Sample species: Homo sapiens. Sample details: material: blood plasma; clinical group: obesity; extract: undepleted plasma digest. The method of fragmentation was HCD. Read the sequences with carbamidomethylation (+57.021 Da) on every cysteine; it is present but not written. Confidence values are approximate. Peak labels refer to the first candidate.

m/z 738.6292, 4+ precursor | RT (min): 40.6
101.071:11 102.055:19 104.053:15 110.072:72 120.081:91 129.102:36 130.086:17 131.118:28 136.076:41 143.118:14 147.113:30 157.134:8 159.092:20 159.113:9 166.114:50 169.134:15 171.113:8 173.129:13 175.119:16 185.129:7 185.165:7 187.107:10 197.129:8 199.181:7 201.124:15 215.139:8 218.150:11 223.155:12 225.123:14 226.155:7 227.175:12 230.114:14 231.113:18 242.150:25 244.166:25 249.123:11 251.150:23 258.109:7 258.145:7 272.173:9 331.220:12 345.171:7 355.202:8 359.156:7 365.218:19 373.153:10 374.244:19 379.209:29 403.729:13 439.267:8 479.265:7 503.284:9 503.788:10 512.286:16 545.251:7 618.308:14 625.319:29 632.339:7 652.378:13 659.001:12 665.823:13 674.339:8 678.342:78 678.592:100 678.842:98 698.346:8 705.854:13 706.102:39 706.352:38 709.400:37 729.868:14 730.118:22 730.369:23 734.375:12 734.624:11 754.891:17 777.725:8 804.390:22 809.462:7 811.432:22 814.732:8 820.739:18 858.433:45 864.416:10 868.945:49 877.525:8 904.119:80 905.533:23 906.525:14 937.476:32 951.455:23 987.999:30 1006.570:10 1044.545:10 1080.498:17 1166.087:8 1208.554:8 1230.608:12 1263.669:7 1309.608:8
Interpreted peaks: 698.346 -> y11(2+), 754.891 -> y12(2+), 811.432 -> y13(2+), 868.945 -> y14(2+), 937.476 -> y15(2+), 625.319 -> y15(3+), 987.999 -> y16(2+), 659.001 -> y16(3+), 1044.545 -> y17(2+), 1166.087 -> y19(2+), 777.725 -> y19(3+), 1230.608 -> y20(2+), 820.739 -> y20(3+), 858.433 -> y21(3+), 904.119 -> y22(3+), 678.342 -> y22(4+), 242.150 -> b2, 379.209 -> b3, 864.416 -> b7, 665.823 -> b11(2+), 225.123 -> b2-17, 734.375 -> precursor-17(4+), 479.265 -> int HDII, 101.071 -> immonium Q, 102.055 -> immonium E, 110.072 -> immonium H, 120.081 -> immonium F, 678.592 -> y22(4+)+i, 678.842 -> y22(4+)+2i, 734.624 -> precursor-17(4+)+i
Top hit: LQHLENELTHDIITKFLEN[Deamidated]EDRRS (highly likely, 90%)
PTMs: deamidation on N19
Calculated mass: 2950.4785 Da
Precursor mass error: +3.1 ppm
Intensity explained: 48%
Protein: Alpha-1-antitrypsin (SERPINA1, P01009)
Species: Homo sapiens
Order not fixed by the main ion series: L1-Q2, N6-E7, T14-S24